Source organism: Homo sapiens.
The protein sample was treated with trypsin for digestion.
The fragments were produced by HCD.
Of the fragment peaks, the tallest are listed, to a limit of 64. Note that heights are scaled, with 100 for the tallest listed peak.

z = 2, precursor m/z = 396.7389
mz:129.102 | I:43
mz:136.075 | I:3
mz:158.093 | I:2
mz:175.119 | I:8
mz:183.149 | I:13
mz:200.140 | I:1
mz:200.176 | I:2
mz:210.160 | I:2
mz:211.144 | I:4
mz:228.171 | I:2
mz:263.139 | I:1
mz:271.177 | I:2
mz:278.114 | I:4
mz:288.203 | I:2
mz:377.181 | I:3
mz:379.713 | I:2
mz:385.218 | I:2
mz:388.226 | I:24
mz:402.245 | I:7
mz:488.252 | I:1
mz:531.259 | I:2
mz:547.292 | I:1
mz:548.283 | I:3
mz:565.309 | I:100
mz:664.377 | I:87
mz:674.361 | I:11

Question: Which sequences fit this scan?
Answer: KVYNIR
Probability: 0.99

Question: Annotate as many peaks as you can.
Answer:
136.075 → immonium Y
158.093 → y1-NH3
175.119 → y1
200.176 → a2
210.160 → b2-H2O
211.144 → b2-NH3
228.171 → b2
263.139 → internal VY
271.177 → y2-NH3
278.114 → internal YN
288.203 → y2
377.181 → internal VYN
385.218 → y3-NH3
388.226 → parent-NH3(2+)
402.245 → y3
488.252 → b4-NH3
548.283 → y4-NH3
565.309 → y4
664.377 → y5

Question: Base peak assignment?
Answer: m/z 565.309 corresponds to y4, i.e. the last 4 residues (YNIR), charge 1+.

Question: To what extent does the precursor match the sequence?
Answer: From the calculated m/z, 396.7400, an error of -2.7 ppm follows.